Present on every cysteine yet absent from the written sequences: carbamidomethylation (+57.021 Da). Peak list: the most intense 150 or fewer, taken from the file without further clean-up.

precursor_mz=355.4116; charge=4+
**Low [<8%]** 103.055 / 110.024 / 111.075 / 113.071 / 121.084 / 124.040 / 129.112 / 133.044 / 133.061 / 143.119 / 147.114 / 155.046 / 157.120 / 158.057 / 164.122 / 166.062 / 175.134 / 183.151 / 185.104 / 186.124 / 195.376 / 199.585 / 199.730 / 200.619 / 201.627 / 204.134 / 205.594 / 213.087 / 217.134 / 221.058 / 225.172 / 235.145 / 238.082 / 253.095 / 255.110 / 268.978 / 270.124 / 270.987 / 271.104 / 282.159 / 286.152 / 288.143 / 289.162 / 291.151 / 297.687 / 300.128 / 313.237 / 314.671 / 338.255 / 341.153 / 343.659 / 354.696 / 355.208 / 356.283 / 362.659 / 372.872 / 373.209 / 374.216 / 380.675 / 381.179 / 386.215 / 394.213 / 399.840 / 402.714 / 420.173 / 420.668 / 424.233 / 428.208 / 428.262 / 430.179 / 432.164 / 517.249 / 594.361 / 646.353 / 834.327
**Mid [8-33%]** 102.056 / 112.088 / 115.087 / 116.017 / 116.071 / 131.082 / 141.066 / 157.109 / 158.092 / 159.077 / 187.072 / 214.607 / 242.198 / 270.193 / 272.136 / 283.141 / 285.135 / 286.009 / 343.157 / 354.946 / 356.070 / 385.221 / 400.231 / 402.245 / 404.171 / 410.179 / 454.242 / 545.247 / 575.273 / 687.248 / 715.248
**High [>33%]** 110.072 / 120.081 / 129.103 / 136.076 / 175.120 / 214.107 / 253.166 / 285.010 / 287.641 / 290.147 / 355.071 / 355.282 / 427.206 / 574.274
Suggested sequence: LRDCNGEFHDR (99%)
PTMs: only the fixed ones
Precursor mass error: +1.1 ppm
Matched intensity: 55%
Cleavages seen: 8 of 10
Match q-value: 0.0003
Observed mass: 1417.617 Da
Order not fixed by the main ion series: L1-R2, G6-E7
Ion assignments: immonium E at 102.06 | immonium H at 110.07 | immonium H M+1 at 111.08 | immonium R-NH3 at 112.09 | immonium F at 120.08 | immonium F M+1 at 121.08 | immonium C(cam) at 133.04 | y1-H2O at 157.11 | y1-NH3 at 158.09 | internal-GE-CO at 159.08 | y1 at 175.12 | internal-GE at 187.07 | y3-NH3^2+ at 205.59 | y3^2+ at 214.11 | y3^2+ M+1 at 214.61 | a2 at 242.20 | internal-HD at 253.10 | b2-NH3 at 253.17 | b2 at 270.19 | y2-H2O at 272.14 | internal-FH at 285.14 | y4^2+ at 287.64 | y4^2+ M+1 at 288.14 | y2 at 290.15 | y2 M+1 at 291.15 | y5-H2O^2+ at 343.16 | y5-H2O^2+ M+1 at 343.66 | y6^2+ at 380.68 | y6^2+ M+1 at 381.18 | b3 at 385.22 | y3-NH3 at 410.18 | y3 at 427.21 | y3 M+1 at 428.21 | internal-RDC at 432.16 | b4 at 545.25 | y4 at 574.27 | y4 M+1 at 575.27

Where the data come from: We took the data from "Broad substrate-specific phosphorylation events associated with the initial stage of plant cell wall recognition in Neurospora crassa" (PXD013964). Sample source (organism): Neurospora crassa. Recorded for this sample: strain: FGSC 2489; genotype: wild type; medium: Vogel's salts, pre-grown on 2% sucrose; treatment: cellobiose; dose: 0.5%; time: 2 minute. The protein sample was treated with trypsin for digestion. Instrument | Q Exactive.